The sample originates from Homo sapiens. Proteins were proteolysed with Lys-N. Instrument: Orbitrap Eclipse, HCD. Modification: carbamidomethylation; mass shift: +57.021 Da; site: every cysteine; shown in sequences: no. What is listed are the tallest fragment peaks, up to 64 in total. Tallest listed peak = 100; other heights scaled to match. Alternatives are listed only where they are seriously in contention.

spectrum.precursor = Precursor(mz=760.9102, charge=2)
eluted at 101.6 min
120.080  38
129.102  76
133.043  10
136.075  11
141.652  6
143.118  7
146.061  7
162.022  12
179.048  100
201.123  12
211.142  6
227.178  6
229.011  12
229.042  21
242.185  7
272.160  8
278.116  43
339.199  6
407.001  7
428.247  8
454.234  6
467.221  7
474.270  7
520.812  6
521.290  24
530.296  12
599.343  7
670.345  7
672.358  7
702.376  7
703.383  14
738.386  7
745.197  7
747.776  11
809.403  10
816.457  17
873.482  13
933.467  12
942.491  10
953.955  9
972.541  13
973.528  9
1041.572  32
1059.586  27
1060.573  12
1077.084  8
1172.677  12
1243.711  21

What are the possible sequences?
KFGAN[Deamidated]AILGVSLAVC
Confidence: probable

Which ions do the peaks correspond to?
120.080	imm. F
133.043	imm. C(cam)
179.048	y1
201.123	internal SL
227.178	internal IL
272.160	internal SLA
278.116	y2
428.247	b9-H2O²⁺
521.290	b11-H2O²⁺
530.296	b11²⁺
703.383	b7
816.457	b8
873.482	b9
972.541	b10
1041.572	b11-H2O
1059.586	b11
1172.677	b12
1243.711	b13

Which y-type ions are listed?
y1 and y2.

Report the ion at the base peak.
Ion y1 is the peak at m/z 179.048: the last residue (C), charge 1+.